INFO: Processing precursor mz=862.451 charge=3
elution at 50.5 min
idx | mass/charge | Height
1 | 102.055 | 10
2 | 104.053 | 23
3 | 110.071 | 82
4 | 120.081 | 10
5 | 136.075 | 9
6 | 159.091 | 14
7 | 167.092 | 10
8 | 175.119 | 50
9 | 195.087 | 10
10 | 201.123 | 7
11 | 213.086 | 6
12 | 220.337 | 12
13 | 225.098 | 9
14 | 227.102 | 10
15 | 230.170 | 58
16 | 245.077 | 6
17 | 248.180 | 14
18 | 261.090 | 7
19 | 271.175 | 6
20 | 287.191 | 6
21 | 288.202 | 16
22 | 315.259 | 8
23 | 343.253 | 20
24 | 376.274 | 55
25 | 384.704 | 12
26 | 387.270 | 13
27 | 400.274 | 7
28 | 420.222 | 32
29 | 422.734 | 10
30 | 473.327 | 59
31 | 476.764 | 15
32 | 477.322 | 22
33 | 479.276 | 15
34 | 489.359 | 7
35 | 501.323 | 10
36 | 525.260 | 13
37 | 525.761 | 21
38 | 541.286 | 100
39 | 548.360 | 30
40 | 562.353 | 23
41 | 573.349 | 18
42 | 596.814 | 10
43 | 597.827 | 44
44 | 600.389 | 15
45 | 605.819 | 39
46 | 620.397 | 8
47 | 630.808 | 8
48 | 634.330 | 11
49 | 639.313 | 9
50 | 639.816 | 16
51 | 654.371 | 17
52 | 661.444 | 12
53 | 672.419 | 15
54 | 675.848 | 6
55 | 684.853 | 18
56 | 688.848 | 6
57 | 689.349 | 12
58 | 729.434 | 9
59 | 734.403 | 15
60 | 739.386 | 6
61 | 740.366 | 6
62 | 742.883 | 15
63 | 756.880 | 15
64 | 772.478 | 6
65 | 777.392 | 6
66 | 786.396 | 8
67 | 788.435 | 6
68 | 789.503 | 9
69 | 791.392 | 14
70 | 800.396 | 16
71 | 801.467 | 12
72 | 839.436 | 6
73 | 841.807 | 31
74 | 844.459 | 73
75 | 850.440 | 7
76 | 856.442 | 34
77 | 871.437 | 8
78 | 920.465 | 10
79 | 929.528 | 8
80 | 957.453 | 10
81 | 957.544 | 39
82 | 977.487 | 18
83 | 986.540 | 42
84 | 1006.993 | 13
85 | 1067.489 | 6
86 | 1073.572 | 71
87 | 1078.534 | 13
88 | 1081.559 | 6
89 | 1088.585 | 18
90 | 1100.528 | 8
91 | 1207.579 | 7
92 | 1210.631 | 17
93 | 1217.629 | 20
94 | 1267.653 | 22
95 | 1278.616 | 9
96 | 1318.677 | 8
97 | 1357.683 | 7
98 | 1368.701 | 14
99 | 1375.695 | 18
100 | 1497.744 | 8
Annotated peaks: 175.119 -> y1 +R, 288.202 -> y2 +I, 387.270 -> y3 +V, 573.349 -> y4 +W, 672.419 -> y5 +V, 801.467 -> y6 +E, 986.540 -> y8 +GQ, 1073.572 -> y9 +S, 1210.631 -> y10 +H, 605.819 -> y10^2, 1267.653 -> y11 +G, 634.330 -> y11^2, 1368.701 -> y12 +T, 684.853 -> y12^2, 1497.744 -> y13 +E, 871.437 -> y15^2 +LM, 343.253 -> b1 +[TMT6plex]-I, 400.274 -> b2 +G, 501.323 -> b3 +T, 600.389 -> b4 +V, 729.434 -> b5 +E, 844.459 -> b6 +D, 957.544 -> b7 +L, 1088.585 -> b8 +M, 1217.629 -> b9 +E, 1318.677 -> b10 +T, 1375.695 -> b11 +G, 756.880 -> b12^2 +H, 800.396 -> b13^2 +S, 957.453 -> b16^2 +GQE, 1006.993 -> b17^2 +V, 271.175 -> y2-17, 596.814 -> y10-18^2, 675.848 -> y12-18^2, 740.366 -> y13-18^2, 1357.683 -> b11-18, 791.392 -> b13-18^2, 315.259 -> a1, 473.327 -> a3, 856.442 -> precursor-18^3, 167.092 -> int GH-28, 195.087 -> int GH, 201.123 -> int TV, 225.098 -> int HS, 245.077 -> int ED, 261.090 -> int ME, 102.055 -> immonium E, 104.053 -> immonium M, 110.071 -> immonium H, 159.091 -> immonium W, 230.170 -> whole tag
Peptide call: [TMT6plex]-IGTVEDLMETGHSGQEVWVIR
Probability: 99%
Modifications: a TMT 6/10/11-plex tag on the N-terminus | Chemical formula: C110[13C]4H182N29[15N]O36S | Calculated monoisotopic mass: 2584.3158 Da | Cleavages seen: 19 of 20 | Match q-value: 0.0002 | Order taken from the database: G14-Q15

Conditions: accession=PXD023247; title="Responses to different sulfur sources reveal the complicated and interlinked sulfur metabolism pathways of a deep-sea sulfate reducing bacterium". The material is from Oceanidesulfovibrio marinus. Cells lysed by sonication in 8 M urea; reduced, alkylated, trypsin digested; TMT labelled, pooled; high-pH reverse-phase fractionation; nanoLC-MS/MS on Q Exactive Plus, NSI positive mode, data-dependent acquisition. Conditions of this sample: run type: fraction series; strain: CS1; material: cells. The protein sample was treated with trypsin for digestion. These are HCD spectra acquired on Q Exactive Plus.